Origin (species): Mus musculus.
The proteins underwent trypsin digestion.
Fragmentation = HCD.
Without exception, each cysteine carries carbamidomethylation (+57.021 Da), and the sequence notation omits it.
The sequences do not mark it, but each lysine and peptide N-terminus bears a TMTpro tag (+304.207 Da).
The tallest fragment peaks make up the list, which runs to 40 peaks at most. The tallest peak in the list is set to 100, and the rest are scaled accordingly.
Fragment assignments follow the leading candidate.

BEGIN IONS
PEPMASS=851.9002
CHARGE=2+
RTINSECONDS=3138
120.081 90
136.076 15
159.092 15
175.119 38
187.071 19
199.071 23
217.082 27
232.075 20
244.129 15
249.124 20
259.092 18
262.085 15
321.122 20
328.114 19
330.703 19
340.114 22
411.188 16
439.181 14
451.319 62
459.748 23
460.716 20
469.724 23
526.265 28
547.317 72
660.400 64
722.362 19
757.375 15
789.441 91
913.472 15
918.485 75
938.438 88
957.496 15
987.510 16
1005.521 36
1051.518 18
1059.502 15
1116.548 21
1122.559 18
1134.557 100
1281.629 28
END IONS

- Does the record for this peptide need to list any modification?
  None.

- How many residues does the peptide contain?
  The peptide has 12 residues.

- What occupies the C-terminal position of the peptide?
  Residue: alanine (A).

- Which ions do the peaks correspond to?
  1134.56: b7
789.44: b4
120.08: Imm-F
918.49: b5
547.32: b2
660.40: b3
1005.52: b6
1281.63: b8
217.08: internal ES
199.07: internal ES-18
1116.55: b7-18
321.12: y3
232.08: internal CA
249.12: internal FT
259.09: internal EE
987.51: b6-18
262.09: internal TC

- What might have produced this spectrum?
  NQLEESEFTCAA
ID confidence: 0.99

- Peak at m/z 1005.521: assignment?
  m/z 1005.521 is assigned as b6, that is, the first 6 residues (NQLEES), charge 1+.

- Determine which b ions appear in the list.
  b2, b3, b4, b5, b6, b7 and b8.

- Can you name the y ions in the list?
  y3.